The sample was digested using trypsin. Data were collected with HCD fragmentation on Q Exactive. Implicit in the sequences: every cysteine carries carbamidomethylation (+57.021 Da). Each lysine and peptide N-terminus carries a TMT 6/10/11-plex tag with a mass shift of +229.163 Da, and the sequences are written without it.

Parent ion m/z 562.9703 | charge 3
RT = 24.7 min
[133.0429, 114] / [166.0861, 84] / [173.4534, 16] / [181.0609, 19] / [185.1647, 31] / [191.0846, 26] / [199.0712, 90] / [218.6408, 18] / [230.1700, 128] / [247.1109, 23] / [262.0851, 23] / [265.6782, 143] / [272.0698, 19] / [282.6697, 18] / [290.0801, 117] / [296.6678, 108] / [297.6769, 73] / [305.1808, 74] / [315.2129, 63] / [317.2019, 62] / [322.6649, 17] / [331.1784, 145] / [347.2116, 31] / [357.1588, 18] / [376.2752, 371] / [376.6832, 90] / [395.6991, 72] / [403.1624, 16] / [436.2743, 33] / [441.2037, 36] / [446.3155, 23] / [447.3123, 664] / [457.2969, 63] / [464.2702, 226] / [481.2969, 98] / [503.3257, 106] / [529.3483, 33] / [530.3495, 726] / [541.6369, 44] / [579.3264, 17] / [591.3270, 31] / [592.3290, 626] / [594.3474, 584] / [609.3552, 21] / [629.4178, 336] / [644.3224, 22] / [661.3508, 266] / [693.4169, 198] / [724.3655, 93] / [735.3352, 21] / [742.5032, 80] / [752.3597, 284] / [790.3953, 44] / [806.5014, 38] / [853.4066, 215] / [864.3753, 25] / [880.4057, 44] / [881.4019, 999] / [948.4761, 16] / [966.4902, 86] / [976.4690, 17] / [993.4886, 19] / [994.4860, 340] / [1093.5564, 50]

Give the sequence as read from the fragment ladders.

Precursor (3+) at m/z 562.9703: neutral mass 1685.889 Da.

Take water plus a proton (19.018) as the start and read the y series from the C-terminus:
y1 376.2752: +357.2574 = K(+229.16)
y2 447.3123: +71.0371 = A
y3 594.3474: +147.0351 = M(+15.99)
y4 693.4169: +99.0695 = V
y5 806.5014: +113.0845 = L/I
From the end of the y ladder to the whole peptide (MH+): 880.39 = a gap (residues unknown)

b ladder (N-terminus first), start = proton (1.007):
b1 317.2019: +316.1946 = S with the terminal +229.16
b2 464.2702: +147.0683 = F
b3 592.3290: +128.0588 = Q
b4 752.3597: +160.0307 = C(+57.02)
b5 881.4019: +129.0422 = E
b6 994.4860: +113.0841 = L/I
b7 1093.5564: +99.0704 = V
Between the last b ion and the whole peptide (MH+ - H2O): 575.33 = a gap (residues unknown)

Result: SFQCELVM[Oxidation]AK, 1685.889 Da (calculated). Caveat: nothing in these steps tells L from I.

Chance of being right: 0.99
Annotation: 133.0429 is immonium C(cam), 230.1700 is whole tag, 247.1109 is int(VM[Oxidation]), 262.0851 is int(CE-CO), 265.6782 is y3-CH4SO++, 272.0698 is int(CE-H2O), 290.0801 is int(CE), 297.6769 is y3++, 315.2129 is y4-CH4SO++, 317.2019 is b1, 347.2116 is y4++, 376.2752 is y1, 403.1624 is int(CEL), 436.2743 is a2, 447.3123 is y2, 464.2702 is b2, 530.3495 is y3-CH4SO, 541.6369 is parent-CH4SO+++, 592.3290 is b3, 594.3474 is y3, 629.4178 is y4-CH4SO, 693.4169 is y4, 724.3655 is a4, 735.3352 is b4-NH3, 742.5032 is y5-CH4SO, 752.3597 is b4, 806.5014 is y5, 853.4066 is a5, 864.3753 is b5-NH3, 881.4019 is b5, 966.4902 is a6, 976.4690 is b6-H2O, 994.4860 is b6, 1093.5564 is b7